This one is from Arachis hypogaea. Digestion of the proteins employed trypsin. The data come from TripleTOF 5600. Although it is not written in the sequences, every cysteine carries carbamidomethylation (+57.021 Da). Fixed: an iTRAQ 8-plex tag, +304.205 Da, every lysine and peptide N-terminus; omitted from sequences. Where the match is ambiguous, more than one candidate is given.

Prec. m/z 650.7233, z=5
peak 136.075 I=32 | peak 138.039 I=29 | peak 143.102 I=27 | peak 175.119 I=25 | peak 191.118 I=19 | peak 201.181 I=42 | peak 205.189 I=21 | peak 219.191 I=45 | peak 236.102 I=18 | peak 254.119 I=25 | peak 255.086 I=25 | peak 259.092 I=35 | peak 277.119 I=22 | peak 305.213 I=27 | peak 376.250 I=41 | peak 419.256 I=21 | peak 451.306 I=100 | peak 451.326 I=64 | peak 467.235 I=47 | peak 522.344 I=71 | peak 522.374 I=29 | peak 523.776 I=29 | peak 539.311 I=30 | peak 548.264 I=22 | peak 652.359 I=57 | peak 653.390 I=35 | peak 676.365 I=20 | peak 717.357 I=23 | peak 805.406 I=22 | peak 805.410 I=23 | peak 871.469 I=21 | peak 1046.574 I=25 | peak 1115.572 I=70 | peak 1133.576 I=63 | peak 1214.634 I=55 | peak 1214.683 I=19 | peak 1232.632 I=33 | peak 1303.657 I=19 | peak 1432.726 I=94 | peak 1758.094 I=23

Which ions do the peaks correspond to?
451.326 is y(1) | 522.344 is y(2) | 653.390 is y(3) | 871.469 is y(5) | 376.250 is b(1) | 539.311 is b(2) | 676.365 is b(3) | 805.410 is b(4) | 467.235 is b(5)^2 | 1046.574 is b(6) | 523.776 is b(6)^2 | 1133.576 is b(7) | 1232.632 is b(8) | 652.359 is b(9)^2 | 1432.726 is b(10) | 1115.572 is b(7)-H2O | 1214.634 is b(8)-H2O | 277.119 is internal FE | 136.075 is immonium Y | 305.213 is cleaved tag

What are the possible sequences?
AYHEQLSVAEITNSAFEPSSMMAK [99%]